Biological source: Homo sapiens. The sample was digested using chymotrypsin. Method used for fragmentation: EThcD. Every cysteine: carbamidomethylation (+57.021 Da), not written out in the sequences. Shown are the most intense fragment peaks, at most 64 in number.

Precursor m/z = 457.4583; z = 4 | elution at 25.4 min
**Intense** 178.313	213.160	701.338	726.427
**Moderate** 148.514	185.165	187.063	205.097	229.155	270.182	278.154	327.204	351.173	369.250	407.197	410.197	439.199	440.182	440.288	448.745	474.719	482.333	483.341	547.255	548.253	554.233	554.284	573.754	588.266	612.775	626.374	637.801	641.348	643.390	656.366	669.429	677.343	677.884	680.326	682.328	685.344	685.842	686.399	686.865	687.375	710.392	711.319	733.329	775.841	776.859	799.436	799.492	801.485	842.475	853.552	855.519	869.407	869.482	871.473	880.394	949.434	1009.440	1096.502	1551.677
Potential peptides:
  IM[Oxidation]EM[Oxidation]KHEFEEAKSW 0.99
PTMs: oxidation on M2 and oxidation on M4 | Molecular formula: C80H119N19O26S2 | Mass error: +1.4 ppm | Matched intensity: 31% | From protein: Mannosyl-oligosaccharide 1,2-alpha-mannosidase IA (MAN1A1, P33908) | Protein's organism: Homo sapiens | Neutral mass: 1825.804 Da
Ion assignments:
ion	m/z
y1+	205.097
c2+	278.154
c3+	407.197
c6++	410.197
c7++	474.719
c13+++	547.255
c8++	548.253
c4+	554.233
z9++	573.754
c9++	612.775
z10++	637.801
c5+	682.328
z11++	711.319
z6+	733.329
z12++	775.841
c12++	776.859
z7+	880.394
z8+	1009.440
z12+H+	1551.677